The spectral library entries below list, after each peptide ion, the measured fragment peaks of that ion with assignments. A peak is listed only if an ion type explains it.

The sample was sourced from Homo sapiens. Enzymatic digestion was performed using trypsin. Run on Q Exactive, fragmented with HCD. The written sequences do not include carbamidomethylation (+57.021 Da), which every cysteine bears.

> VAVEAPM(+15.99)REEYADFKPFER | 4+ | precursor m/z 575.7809
120.081 43 Imm-F
136.075 17 Imm-Y
143.118 60 a2
171.113 53 b2
175.119 12 y1
201.123 13 int(VE-CO)
229.118 22 int(VE)
270.181 4 b3
274.644 5 y4++
276.170 11 int(FK)
300.155 12 int(AVE)
338.693 5 y5++
412.226 14 y6++
469.740 3 y7++
531.256 4 y4-NH3
548.281 100 y4
586.790 3 y9++
610.954 4 y14+++
611.288 8 y14+++ iso1
634.632 9 y15+++
676.375 10 y5
677.645 7 y16+++
677.979 10 y16+++ iso1
710.667 6 y17+++
711.003 10 y17+++ iso1
734.350 6 y18+++
823.444 14 y6
883.926 20 y14-CH4SO++
915.925 16 y14++
919.446 13 y15-CH4SO++
938.471 12 y7
951.444 9 y15++
983.966 15 y16-CH4SO++
1007.458 4 y16-NH3++
1009.509 7 y8
1015.965 12 y16++
Conf.: 99%

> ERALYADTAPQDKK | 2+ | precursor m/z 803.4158
129.102 47 y1-H2O
130.086 9 y1-NH3
147.113 26 y1
226.118 27 int(PQ)
244.129 11 int(DK)
257.197 10 y2-H2O
269.124 6 b2-NH3
275.207 61 y2
286.150 8 b2
341.145 20 int(PQD)
390.233 12 y3
452.214 9 b8-NH3++
469.239 37 int(PQDK)
470.271 3 b4
597.334 7 y5-H2O
615.344 52 y5
633.333 7 b5
686.381 6 y6
704.371 7 b6
730.365 8 b13++
738.893 17 y13++
787.429 30 y7
794.407 76 prec-H2O++
819.397 60 b7
920.444 16 b8
963.487 28 a9
991.482 100 b9
1136.557 5 y10
1188.594 7 a11
1216.590 24 b11
1313.608 5 b12-H2O
1314.606 6 b12-H2O iso1
1320.673 8 y12
1331.620 89 b12
1459.719 14 b13
Conf.: 99%

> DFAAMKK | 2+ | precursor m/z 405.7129
104.053 4 Imm-M
120.081 29 Imm-F
129.102 49 y1-H2O
130.086 5 y1-NH3
147.113 8 y1
191.118 3 int(FA-CO)
219.113 2 int(FA)
235.107 100 a2
245.092 2 b2-H2O
257.197 4 y2-H2O
260.143 13 int(MK)
263.103 19 b2
274.121 2 int(AAM)
274.665 2 y5++
275.208 14 y2
331.180 2 int(AMK)
334.140 5 b3
348.197 3 y6++
396.707 2 prec-H2O++
402.217 2 int(AAMK)
477.285 18 y4
548.322 51 y5
695.390 2 y6
Conf.: 95%

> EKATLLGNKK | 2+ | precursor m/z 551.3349
129.102 100 y1-H2O
130.086 6 y1-NH3
147.113 15 y1
240.134 43 b2-H2O
243.145 4 int(NK)
258.144 7 b2
268.165 3 int(ATL-H2O)
275.208 6 y2
285.156 2 int(LGN)
286.177 2 int(ATL)
300.167 3 int(GNK)
311.171 12 b3-H2O
329.181 16 b3
389.251 4 y3
412.218 7 b4-H2O
413.250 4 int(LGNK)
422.766 2 y8++
429.244 4 y4-NH3
446.272 25 y4
486.813 11 y9++
525.302 7 b5-H2O
542.329 47 prec-H2O++
543.315 3 b5
559.355 26 y5
638.388 3 b6-H2O
656.400 2 b6
672.439 18 y6
755.479 2 y7-H2O
773.485 35 y7
826.513 7 y8-H2O
827.499 7 y8-NH3
844.523 68 y8
955.557 4 b9
Conf.: 99%

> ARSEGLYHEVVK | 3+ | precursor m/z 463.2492
102.055 2 Imm-E
110.071 63 Imm-H
129.102 34 y1-H2O
130.086 41 y1-NH3
136.075 47 Imm-Y
147.113 29 y1
201.123 5 int(EV-CO)
211.119 5 b2-NH3
228.145 2 b2
228.170 2 y2-H2O
229.118 6 int(EV)
239.114 3 int(HE-CO)
246.181 9 y2
249.098 2 int(HE-H2O)
267.108 11 int(HE)
273.134 2 int(YH-CO)
301.129 5 int(YH)
306.178 17 y5++
345.249 6 y3
348.166 7 int(HEV-H2O)
366.176 12 int(HEV)
387.710 8 y6++
430.171 7 int(YHE)
456.280 4 y4-H2O
457.727 49 b8++
465.245 9 int(HEVV)
473.245 2 a5
474.291 12 y4
501.241 33 b5
513.243 2 b9-H2O++
522.248 100 b9++
529.240 5 int(YHEV)
571.782 28 b10++
586.329 26 a6
593.337 2 y5-H2O
611.350 20 y5
614.324 45 b6
621.315 3 b11++
749.392 23 a7
774.412 8 y6
777.387 63 b7
914.451 4 b8
1043.484 2 b9
Conf.: 99%

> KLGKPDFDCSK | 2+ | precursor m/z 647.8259
101.107 4 a1
129.102 86 y1-H2O
130.086 6 y1-NH3
147.112 11 y1
186.123 20 int(GK)
216.134 1 y2-H2O
224.175 4 b2-H2O
225.159 2 b2-NH3
234.145 6 y2
242.186 9 b2
282.180 1 b3-NH3
299.207 7 b3
394.174 15 y3
427.302 23 b4
434.678 4 y7++
475.180 5 int(PDFD)
509.202 5 y4
527.235 6 y9++
583.778 11 y10++
635.213 4 int(PDFDC)
638.820 7 prec-H2O++
639.315 9 prec-NH3++
639.380 5 b6
656.269 15 y5
722.246 2 int(PDFDCS)
771.295 4 y6
850.338 5 y7-H2O
868.348 100 y7
901.473 9 b8
996.441 5 y8
1035.455 3 y9-H2O
1053.464 37 y9
1061.507 1 b9
1148.535 6 b10
1166.547 20 y10
Conf.: 99%